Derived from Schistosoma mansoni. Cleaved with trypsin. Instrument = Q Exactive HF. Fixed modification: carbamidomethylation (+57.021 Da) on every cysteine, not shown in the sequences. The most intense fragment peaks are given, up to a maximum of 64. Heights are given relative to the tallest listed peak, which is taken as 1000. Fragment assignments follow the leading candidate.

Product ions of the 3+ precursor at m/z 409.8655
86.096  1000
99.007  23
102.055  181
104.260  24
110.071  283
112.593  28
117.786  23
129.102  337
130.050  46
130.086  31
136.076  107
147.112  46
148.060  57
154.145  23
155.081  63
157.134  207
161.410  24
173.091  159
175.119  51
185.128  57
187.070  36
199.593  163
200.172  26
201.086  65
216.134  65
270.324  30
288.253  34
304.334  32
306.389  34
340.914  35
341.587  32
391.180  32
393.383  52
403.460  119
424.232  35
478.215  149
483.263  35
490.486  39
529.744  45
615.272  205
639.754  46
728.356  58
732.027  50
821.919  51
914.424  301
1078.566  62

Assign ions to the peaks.
148.060 y1 +E | 391.180 y3 +KD | 478.215 y4 +S | 615.272 y5 +H | 728.356 y6 +I | 914.424 y8 +GE | 185.128 b2 +LA | 483.263 b9(2+) | 130.050 y1-H2O | 157.134 a2 | 173.091 internal-AE-CO | 187.070 internal-EG | 201.086 internal-AE | 216.134 internal-SK | 86.096 immonium L/I | 102.055 immonium E | 110.071 immonium H

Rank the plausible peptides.
LAEGEIHSKDE (0.99)

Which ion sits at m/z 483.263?
m/z 483.263 is labelled b9(2+), which refers to the first 9 residues (LAEGEIHSK), charge 2+.